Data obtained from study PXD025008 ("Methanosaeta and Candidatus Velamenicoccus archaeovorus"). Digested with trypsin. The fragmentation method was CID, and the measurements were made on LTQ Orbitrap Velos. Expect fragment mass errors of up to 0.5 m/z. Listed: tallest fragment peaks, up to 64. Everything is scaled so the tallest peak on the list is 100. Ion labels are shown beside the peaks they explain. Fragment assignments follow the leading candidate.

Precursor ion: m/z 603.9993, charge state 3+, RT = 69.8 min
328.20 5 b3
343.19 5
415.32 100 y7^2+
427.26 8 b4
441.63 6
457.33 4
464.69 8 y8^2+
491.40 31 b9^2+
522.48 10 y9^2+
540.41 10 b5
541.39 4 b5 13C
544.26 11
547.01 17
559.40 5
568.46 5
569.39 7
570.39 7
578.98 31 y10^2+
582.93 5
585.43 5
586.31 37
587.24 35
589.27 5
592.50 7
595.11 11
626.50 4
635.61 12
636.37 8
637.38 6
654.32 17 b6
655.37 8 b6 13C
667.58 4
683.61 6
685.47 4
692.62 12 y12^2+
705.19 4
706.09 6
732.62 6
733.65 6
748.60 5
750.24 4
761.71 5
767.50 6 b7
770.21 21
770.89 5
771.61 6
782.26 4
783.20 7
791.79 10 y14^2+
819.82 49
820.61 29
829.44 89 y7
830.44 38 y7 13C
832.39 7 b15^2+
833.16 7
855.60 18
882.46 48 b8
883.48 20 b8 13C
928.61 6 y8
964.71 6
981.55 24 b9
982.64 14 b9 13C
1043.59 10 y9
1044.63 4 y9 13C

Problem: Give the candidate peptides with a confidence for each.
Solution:
1. IDVVLNIDVPDEELVK, high, 99%

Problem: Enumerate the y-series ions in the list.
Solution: y7, y8, y9, y10, y12 and y14.

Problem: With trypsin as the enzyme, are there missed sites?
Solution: It has none.